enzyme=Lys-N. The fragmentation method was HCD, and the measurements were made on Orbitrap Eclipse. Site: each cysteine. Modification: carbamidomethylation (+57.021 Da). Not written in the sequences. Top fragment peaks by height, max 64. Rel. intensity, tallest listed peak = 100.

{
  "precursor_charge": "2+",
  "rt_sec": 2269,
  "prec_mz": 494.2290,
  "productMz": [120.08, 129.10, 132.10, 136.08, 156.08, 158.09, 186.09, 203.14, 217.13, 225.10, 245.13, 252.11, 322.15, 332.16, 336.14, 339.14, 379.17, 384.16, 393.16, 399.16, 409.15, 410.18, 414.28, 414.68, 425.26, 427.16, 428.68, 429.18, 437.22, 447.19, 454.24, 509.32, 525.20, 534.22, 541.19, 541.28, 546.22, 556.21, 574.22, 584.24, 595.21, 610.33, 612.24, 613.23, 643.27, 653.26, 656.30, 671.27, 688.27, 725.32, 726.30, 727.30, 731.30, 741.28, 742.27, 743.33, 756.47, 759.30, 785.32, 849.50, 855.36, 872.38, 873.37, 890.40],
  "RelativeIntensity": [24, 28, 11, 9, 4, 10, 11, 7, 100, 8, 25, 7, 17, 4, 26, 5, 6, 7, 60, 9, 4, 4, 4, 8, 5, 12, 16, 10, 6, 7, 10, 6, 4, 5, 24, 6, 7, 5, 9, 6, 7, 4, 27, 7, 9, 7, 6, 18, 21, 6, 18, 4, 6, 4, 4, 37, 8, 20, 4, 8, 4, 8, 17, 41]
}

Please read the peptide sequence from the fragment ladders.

From precursor m/z 494.2290 and charge 2+, the neutral mass comes to 986.443 Da.

y series, C-terminal residue first, counted from water plus a proton (19.018):
y1 132.10: +113.08 = L/I
y2 203.14: +71.04 = A
y4 454.24: +251.10 = a mass that would fit H + N
y5 541.28: +87.04 = S
y6 656.30: +115.02 = a gap consistent with D
y7 743.33: +87.03 = S
y8 890.40: +147.07 = F
Last y ion to MH+: 97.05 = P

b ions: N-terminus first, starting mass one proton (1.007):
b2 245.13: +244.12 = a mass that would fit F + P, or L/I + M
b3 332.16: +87.03 = S
b4 447.19: +115.03 = a gap consistent with D
b5 534.22: +87.03 = S
b6 671.27: +137.05 = H
b7 785.32: +114.05 = N
From the end of the b ladder to the whole peptide (MH+, less water): 184.12 = a mass that would fit A + L/I

What the steps support is PFS[115.03]SHNAL; they leave the rest open. L stands for leucine or isoleucine, which have the same mass.

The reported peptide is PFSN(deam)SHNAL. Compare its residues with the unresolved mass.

- N(deam): calculated 115.027, observed 115.03
Its calculated mass is 986.446 Da, and the precursor gives 986.443.

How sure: near certain, 99%
What each peak is: Imm-F (120.08); y1 (132.10); int NA-28 (158.09); int NA (186.09); y2 (203.14); a2 (217.13); int SH (225.10); b2 (245.13); int HN (252.11); b3 (332.16); b6(2+) (336.14); int SHN (339.14); b7-18(2+) (384.16); b7(2+) (393.16); int SHNA (410.18); int SN(deam)SH (427.16); b8(2+) (428.68); b4-18 (429.18); y4-17 (437.22); b4 (447.19); y4 (454.24); b5 (534.22); y5 (541.28); b6-18 (653.26); y6 (656.30); b6 (671.27); y7-18 (725.32); y7-17 (726.30); y7 (743.33); b7 (785.32); y8-18 (872.38); y8-17 (873.37); y8 (890.40)